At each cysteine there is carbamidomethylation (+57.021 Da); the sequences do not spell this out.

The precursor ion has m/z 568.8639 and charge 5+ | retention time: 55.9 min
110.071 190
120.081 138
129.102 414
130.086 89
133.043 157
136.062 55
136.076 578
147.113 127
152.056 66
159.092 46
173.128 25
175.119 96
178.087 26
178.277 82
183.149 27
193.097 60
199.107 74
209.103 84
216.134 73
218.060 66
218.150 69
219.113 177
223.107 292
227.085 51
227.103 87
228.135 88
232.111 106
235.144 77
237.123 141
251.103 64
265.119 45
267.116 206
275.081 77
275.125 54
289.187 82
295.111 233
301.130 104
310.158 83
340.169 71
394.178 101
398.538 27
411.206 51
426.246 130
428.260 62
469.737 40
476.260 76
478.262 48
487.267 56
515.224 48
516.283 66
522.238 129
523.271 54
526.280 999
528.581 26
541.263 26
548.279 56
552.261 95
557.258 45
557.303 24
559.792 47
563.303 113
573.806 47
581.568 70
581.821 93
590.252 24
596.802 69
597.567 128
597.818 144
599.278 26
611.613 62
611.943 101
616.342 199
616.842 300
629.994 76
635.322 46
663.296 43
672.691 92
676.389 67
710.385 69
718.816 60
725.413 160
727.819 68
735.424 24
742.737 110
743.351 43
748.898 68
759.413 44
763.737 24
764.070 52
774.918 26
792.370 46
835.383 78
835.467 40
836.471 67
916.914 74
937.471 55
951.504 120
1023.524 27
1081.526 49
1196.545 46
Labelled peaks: y1 = 147.113; y2 = 218.150; y3 = 289.187; y4 = 426.246; y5 = 563.303; y6 = 676.389; y8 = 937.471; y10 = 1081.526; y10++ = 541.263; y11 = 1196.545; y12++ = 663.296; y13++ = 727.819; y15++ = 835.383; y15+++ = 557.258; y16++ = 916.914; y16+++ = 611.613; b2 = 295.111; b3 = 394.178; b4 = 522.238; b5 = 635.322; y1-H2O = 129.102; y1-NH3 = 130.086; y13-H2O++ = 718.816; a2 = 267.116; int LGG = 228.135; int GGC = 275.081; int VYSK = 478.262; imm H = 110.071; imm C(cam) = 133.043; imm Y = 136.076; y16+++ M+1 = 611.943
Sequences that fit:
#1 YMVQLGGCVYSKEEDGSTCLHHAAK: 99%
Chemical formula: C120H186N34O40S3
Error: +3.6 ppm
Matched intensity: 37%
Bonds covered: 17 of 24
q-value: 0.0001
Source protein: Histone-lysine N-methyltransferase EHMT2 (Ehmt2, Q9Z148)
Neutral mass: 2839.283 Da
Residues whose order the peaks leave open: Y1-M2, G6-V9, S11-K12, G16-S17, T18-C19

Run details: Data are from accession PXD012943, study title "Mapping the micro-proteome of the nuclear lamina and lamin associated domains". Origin (species): Mus musculus. Proteolytic enzyme: trypsin. Instrument: LTQ Orbitrap, HCD.